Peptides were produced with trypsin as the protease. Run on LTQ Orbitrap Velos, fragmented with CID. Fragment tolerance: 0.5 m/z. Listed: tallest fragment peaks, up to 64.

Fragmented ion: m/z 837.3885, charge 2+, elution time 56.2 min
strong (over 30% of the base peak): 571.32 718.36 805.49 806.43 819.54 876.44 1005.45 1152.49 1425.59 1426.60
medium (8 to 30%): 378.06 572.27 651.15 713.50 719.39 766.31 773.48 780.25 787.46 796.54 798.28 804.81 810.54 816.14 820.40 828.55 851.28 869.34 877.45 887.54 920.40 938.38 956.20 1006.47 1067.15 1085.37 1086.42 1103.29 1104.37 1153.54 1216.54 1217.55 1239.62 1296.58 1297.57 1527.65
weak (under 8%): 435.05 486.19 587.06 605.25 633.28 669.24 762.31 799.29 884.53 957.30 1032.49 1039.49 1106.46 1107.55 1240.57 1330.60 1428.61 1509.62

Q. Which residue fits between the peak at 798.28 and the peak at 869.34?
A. The observed gap, 71.06, agrees with the residue mass of alanine (A), 71.04.

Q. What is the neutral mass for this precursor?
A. 1672.762 Da, found by subtracting 1.00728 from the m/z and multiplying the difference by 2.

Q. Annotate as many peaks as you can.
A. 571.32 y5, 718.36 y6, 805.49 y7, 876.44 y8, 1005.45 y9, 1152.49 y10, 1239.62 y11, 1296.58 y12, 1425.59 y13, 713.50 y13^2, 378.06 b3, 435.05 b4, 669.24 b6, 798.28 b7, 869.34 b8, 956.20 b9, 1103.29 b10, 1428.61 b13, 1527.65 b14, 651.15 b6-H2O, 780.25 b7-H2O, 851.28 b8-H2O, 938.38 b9-H2O, 1085.37 b10-H2O, 1509.62 b14-H2O, 828.55 parent-H2O^2, 572.27 y5 M+1, 719.39 y6 M+1, 799.29 b7 M+1, 806.43 y7 M+1, 877.45 y8 M+1, 957.30 b9 M+1, 1006.47 y9 M+1, 1086.42 b10-H2O M+1, 1104.37 b10 M+1, 1153.54 y10 M+1, 1240.57 y11 M+1, 1297.57 y12 M+1, 1426.60 y13 M+1

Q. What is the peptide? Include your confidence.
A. TM[Oxidation]EGSFEASFPEVVK, 99%